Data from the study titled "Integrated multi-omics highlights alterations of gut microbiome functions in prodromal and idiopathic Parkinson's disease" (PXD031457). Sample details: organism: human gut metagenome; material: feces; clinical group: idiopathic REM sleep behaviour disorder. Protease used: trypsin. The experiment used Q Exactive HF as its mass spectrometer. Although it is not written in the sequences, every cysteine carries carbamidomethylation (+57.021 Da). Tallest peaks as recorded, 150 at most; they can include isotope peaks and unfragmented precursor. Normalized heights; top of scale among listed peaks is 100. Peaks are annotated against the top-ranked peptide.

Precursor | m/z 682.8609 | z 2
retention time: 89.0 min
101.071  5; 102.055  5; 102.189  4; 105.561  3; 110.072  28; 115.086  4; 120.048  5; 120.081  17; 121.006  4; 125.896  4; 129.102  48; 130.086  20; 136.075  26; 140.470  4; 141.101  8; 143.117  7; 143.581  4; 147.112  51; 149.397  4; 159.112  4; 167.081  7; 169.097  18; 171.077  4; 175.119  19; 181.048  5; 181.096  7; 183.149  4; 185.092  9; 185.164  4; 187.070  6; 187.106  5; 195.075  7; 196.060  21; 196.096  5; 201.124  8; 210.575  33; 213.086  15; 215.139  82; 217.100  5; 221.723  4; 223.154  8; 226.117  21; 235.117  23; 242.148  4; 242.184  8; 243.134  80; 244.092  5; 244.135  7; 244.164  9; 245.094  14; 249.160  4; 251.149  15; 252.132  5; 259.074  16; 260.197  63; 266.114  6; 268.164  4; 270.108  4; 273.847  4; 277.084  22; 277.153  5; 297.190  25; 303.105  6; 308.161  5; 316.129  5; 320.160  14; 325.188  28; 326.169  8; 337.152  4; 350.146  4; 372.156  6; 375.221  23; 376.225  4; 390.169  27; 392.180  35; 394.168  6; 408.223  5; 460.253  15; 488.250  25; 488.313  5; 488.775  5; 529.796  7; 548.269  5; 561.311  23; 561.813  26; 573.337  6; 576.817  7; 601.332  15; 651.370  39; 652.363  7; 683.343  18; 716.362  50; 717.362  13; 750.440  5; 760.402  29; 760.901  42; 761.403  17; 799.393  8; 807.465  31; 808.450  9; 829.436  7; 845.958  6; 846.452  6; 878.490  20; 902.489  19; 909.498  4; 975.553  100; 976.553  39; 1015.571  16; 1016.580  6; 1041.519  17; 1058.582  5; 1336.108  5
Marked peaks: {"147.112": "y1", "260.197": "y2", "375.221": "y3", "488.313": "y4", "651.370": "y5", "750.440": "y6", "807.465": "y7", "878.490": "y8", "975.553": "y9", "243.134": "b2", "390.169": "b3", "129.102": "y1-H2O", "130.086": "y1-NH3", "242.184": "y2-H2O", "1058.582": "y10-CH4SO", "326.169": "b3-CH4SO", "372.156": "b3-H2O", "1041.519": "b10-CH4SO", "215.139": "a2", "226.117": "PAG internal", "320.160": "GVY internal", "325.188": "PAGV internal", "376.225": "VYI internal", "392.180": "YID internal", "488.250": "PAGVY internal", "601.332": "PAGVYI internal", "102.055": "imm(E)", "136.075": "imm(Y)", "244.135": "b2 isotope", "976.553": "y9 isotope"}
Possible peptides:
* IEM(+15.99)PAGVYIDIK, 60%
* LEM(+15.99)PAGVYIDIK, 35%
Measured neutral mass: 1363.707 Da